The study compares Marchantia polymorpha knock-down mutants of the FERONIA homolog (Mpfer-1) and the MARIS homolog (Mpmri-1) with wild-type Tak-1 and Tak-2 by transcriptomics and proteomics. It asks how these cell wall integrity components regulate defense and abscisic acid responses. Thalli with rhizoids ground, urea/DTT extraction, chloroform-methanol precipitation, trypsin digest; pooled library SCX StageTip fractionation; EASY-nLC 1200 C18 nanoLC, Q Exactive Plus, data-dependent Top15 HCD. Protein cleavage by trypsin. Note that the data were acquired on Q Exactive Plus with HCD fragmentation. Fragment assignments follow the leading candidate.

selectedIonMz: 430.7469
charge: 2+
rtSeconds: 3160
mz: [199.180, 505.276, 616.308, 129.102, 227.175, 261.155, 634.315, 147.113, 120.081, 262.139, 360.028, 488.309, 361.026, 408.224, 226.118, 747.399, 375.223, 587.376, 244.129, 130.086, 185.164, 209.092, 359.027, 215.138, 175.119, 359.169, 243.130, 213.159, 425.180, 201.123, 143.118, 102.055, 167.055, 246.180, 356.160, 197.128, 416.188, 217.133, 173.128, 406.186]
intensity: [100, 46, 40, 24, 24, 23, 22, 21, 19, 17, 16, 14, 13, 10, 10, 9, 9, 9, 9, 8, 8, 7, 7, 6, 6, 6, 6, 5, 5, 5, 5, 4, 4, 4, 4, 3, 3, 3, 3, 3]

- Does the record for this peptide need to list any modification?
  No.

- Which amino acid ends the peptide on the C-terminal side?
  Residue: lysine (K).

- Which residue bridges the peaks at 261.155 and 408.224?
  A difference of 147.069 is observed; it matches phenylalanine (F), residue mass 147.068.

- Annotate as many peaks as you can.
  y1 +K at 147.11 | y2 +N at 261.16 | y3 +F at 408.22 | y4 +P at 505.28 | y5 +E at 634.32 | y6 +I at 747.40 | b2 +LI at 227.18 | y1-H2O at 129.10 | y1-NH3 at 130.09 | y2-NH3 at 244.13 | y5-H2O at 616.31 | a2 at 199.18 | int(PFN) at 359.17 | immonium E at 102.06 | immonium F at 120.08

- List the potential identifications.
  LIEPFNK
Confidence: confident

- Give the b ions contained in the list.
  b2.

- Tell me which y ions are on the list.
  y1, y2, y3, y4, y5 and y6.